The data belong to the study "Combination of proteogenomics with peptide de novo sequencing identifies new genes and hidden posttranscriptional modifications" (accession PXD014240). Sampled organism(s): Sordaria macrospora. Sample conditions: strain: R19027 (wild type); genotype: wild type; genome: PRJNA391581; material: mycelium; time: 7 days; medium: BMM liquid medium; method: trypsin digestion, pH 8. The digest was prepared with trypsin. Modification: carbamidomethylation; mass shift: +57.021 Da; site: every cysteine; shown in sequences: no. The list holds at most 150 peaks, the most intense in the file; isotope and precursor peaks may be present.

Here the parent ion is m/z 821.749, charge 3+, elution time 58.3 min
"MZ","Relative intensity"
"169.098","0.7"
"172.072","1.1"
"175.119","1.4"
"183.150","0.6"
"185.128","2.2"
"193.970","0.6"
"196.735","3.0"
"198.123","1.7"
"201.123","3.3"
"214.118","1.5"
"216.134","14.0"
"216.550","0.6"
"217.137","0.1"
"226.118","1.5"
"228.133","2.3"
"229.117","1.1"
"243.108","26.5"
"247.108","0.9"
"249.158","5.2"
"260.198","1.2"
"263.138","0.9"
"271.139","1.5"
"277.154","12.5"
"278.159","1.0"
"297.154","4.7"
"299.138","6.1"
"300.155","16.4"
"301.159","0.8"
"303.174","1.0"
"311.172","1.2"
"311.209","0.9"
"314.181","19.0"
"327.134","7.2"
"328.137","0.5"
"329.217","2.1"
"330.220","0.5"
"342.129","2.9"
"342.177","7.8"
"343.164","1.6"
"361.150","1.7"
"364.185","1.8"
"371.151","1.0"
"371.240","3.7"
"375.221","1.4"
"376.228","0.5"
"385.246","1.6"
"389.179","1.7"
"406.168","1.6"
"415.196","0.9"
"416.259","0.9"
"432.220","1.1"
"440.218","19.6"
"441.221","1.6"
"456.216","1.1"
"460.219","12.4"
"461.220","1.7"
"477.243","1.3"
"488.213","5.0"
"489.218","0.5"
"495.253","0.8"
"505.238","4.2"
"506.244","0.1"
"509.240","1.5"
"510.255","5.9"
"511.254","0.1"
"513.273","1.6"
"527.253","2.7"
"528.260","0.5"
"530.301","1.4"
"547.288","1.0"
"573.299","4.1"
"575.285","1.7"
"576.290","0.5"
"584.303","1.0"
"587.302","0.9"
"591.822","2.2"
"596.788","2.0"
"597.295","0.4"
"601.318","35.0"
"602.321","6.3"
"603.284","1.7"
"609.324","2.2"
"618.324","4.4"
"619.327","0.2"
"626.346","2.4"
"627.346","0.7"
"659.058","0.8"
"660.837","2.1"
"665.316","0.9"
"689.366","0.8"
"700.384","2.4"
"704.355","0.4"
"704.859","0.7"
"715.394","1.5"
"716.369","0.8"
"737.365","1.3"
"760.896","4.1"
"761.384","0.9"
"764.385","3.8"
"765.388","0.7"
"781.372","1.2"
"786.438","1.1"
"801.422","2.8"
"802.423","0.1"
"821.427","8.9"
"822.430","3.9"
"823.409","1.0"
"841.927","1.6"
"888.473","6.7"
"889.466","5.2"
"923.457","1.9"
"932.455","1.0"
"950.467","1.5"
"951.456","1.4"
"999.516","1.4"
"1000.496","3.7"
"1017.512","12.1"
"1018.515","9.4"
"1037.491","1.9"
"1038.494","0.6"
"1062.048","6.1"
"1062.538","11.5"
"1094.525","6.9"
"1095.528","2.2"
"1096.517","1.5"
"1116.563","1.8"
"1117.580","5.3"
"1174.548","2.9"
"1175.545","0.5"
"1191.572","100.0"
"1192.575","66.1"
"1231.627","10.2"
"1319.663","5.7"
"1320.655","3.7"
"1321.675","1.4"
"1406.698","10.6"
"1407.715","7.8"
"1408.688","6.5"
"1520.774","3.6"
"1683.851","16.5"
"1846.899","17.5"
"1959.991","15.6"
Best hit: AGNVYLYYLSKPGSEGYANIQR, probability 99%
Formula: C112H167N29O34
Monoisotopic mass: 2462.2230 Da
Bond coverage: 15 of 21
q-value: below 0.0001
Order taken from the database: A1-N3, Y8-L9, E15-A18
Ions assigned:
175.119,y1
243.108,b3
271.139,int(GNV)
303.174,y2
311.209,int(LSK-18)
314.181,a4
329.217,int(LSK)
330.220,int(LSK) iso1
342.177,b4
364.185,int(YLS)
406.168,int(GYAN)
416.259,y3
440.218,int(YLY)
441.221,int(YLY) iso1
477.243,a5
488.213,b5-17
489.218,b5-17 iso1
505.238,b5
506.244,b5 iso1
513.273,y4-17
530.301,y4
618.324,b6
619.327,b6 iso1
704.859,b13-18^2
841.927,y15^2
923.457,y16^2
932.455,y8-18
950.467,y8
1037.491,y9
1038.494,y9 iso1
1094.525,y10
1095.528,y10 iso1
1174.548,y11-17
1175.545,y11-17 iso1
1191.572,y11
1192.575,y11 iso1
1319.663,y12
1320.655,y12 iso1
1406.698,y13
Probable co-eluting peptide: LADLNVESTVPEDLK, charge 2, m/z 821.93; its peaks: b2 185.128, y2 260.198, b3 300.155, y3 375.221, y5 601.318, b6 626.346, y6 700.384, y9 1017.512